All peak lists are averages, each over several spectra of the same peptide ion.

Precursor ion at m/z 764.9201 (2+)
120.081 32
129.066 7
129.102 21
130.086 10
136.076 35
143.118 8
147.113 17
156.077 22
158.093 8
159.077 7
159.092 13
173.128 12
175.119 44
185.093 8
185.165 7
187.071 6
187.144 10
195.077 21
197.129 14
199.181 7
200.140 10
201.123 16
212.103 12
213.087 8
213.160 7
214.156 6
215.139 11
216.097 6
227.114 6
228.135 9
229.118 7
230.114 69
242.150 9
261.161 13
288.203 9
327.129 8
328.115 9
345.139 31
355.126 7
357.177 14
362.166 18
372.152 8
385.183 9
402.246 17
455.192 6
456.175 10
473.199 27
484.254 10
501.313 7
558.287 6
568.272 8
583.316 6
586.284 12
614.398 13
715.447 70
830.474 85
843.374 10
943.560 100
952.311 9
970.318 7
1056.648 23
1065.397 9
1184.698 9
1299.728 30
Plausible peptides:
1. TQDQILN[Deamidated]TLVNLR, 99%
PTMs: deamidation on N7
Molecular formula: C65H113N19O23
Calculated monoisotopic mass: 1527.8257 Da
Bond coverage: 11 of 12
Source protein: Flagellar hook protein FlgE (flgE, P75937)
Position in protein: 390-402
Stretches of unproven order: T1-Q2
Fragment annotation: 158.093: y1-17; 175.119: y1; 185.165: internal LV-28; 187.144: internal TL-28; 197.129: internal TL-18; 200.140: internal NL-28; 201.123: internal LN[Deamidated]-28; 212.103: b2-18; 213.087: b2-17; 213.160: internal LV; 214.156: internal QI-28; 215.139: internal TL; 228.135: internal NL; 229.118: internal LN[Deamidated]; 230.114: b2; 242.150: internal QI; 288.203: y2; 327.129: b3-18; 328.115: b3-17; 345.139: b3; 357.177: internal DQI; 372.152: internal QDQ; 402.246: y3; 455.192: b4-18; 456.175: b4-17; 473.199: b4; 501.313: y4; 558.287: a5; 568.272: b5-18; 586.284: b5; 614.398: y5; 715.447: y6; 830.474: y7; 943.560: y8; 1056.648: y9; 1184.698: y10; 1299.728: y11

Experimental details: The sample was taken from Escherichia coli. Ions fragmented via HCD.